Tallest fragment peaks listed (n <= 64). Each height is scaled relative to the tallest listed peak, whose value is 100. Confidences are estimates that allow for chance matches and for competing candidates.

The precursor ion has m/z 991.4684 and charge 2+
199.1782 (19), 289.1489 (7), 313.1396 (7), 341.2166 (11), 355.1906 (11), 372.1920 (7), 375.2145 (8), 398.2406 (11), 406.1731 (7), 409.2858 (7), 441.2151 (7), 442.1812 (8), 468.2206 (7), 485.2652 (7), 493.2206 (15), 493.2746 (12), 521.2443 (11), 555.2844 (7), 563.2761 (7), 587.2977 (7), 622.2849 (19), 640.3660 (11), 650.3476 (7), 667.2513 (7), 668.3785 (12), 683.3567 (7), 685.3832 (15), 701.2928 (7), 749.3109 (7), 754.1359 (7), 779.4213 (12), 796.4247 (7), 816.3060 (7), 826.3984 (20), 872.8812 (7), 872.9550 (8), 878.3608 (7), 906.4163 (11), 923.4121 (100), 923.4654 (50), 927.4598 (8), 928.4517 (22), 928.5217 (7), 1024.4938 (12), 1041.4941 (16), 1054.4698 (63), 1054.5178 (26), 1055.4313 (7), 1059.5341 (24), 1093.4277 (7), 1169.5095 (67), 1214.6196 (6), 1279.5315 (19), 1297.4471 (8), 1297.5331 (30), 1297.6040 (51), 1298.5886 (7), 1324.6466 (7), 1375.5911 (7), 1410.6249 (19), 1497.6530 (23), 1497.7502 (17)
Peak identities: 199.1782: a2, 341.2166: b3, 398.2406: b4, 485.2652: b5, 555.2844: b6-NH3, 622.2849: y5, 685.3832: b7, 796.4247: b8-NH3, 826.3984: y7, 906.4163: y8-NH3, 928.4517: b9, 1041.4941: b10-H2O, 1054.4698: y9, 1059.5341: b10, 1169.5095: y10, 1279.5315: y11-H2O, 1297.5331: y11, 1410.6249: y12, 1497.6530: y13
Best hit: LLNGSSLQDMPGFEGFNR
Confidence: firm, 99%
Not ruled out: -
Mods: none | Molecular formula: C86H132N24O28S | Theoretical neutral mass: 1980.9364 Da | Precursor error: -7.1 ppm | Explained intensity: 42% | Cleavages seen: 10 of 17 | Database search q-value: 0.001 | Residues the ladder does not order: L1-N3, G12-F13, E14-R18

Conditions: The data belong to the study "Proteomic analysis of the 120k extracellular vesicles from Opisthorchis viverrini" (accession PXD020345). The sample was sourced from Opisthorchis viverrini. The sample: material: 120k extracellular vesicles from adult worm excretory/secretory products; medium: RPMI 1640 with 1% glucose; extract: surface peptides (trypsin shaving). The sample was digested using trypsin. Acquired on TripleTOF 6600.